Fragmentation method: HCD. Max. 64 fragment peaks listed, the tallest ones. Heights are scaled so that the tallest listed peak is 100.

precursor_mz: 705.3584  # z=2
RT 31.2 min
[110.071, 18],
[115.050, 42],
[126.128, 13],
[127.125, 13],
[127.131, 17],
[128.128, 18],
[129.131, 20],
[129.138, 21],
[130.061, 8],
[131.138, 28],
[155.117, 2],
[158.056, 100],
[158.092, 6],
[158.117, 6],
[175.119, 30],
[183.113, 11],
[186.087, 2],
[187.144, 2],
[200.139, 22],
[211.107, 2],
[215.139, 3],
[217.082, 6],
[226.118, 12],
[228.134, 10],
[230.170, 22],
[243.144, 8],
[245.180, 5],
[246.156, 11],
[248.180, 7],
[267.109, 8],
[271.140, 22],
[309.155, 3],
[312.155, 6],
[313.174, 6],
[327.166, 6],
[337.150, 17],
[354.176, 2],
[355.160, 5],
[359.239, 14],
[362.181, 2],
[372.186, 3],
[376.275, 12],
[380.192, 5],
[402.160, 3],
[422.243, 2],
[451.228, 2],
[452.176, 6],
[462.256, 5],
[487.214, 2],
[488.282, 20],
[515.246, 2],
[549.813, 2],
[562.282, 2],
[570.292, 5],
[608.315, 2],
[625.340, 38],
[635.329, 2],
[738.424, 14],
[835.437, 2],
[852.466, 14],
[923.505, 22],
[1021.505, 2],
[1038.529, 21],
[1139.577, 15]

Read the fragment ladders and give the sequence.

Charge 2+ and m/z 705.3584 put the neutral mass of the precursor at 1408.702 Da.

The y ions, taken from the C-terminus, build up from water plus a proton (19.018):
y1 175.119: +156.101 = R
y2 246.156: +71.037 = A
y3 359.239: +113.083 = L/I
y4 488.282: +129.043 = E
y5 625.340: +137.058 = H
y6 738.424: +113.084 = L/I
y7 852.466: +114.042 = N
y8 923.505: +71.039 = A
y9 1038.529: +115.024 = D
y10 1139.577: +101.048 = T
Gap between the last y ion and the whole peptide (MH+): 270.13 = a gap that may be N + R (this step gives no order)

From a start of one proton (1.007), the b ions read from the N-terminal end:
b1 158.056: +157.049 = N with the terminal +43.01
b2 271.140: +113.084 = L/I
b3 372.186: +101.046 = T
b4 487.214: +115.028 = D

[Carbamyl]-NLTDANIHELAR, calculated mass 1408.706 Da, is the peptide that was matched. These steps cannot tell L from I.

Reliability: near certain, 99%
Annotated peaks:
ion	m/z
Imm-H	110.07
a1	130.06
b1	158.06
y1-17	158.09
y1	175.12
AN internal	186.09
LT-28 internal	187.14
NI-28 internal	200.14
LT internal	215.14
TD internal	217.08
NI internal	228.13
a2	243.14
y2	246.16
HE internal	267.11
b2	271.14
b3-18	354.18
b3-17	355.16
y3	359.24
IHE-18 internal	362.18
b3	372.19
IHE internal	380.19
TDAN internal	402.16
HELA internal	451.23
y8^2	462.26
b4	487.21
y4	488.28
y10^2	570.29
y5-17	608.32
y5	625.34
y6	738.42
y7-17	835.44
y7	852.47
y8	923.51
y9-17	1021.51
y9	1038.53
y10	1139.58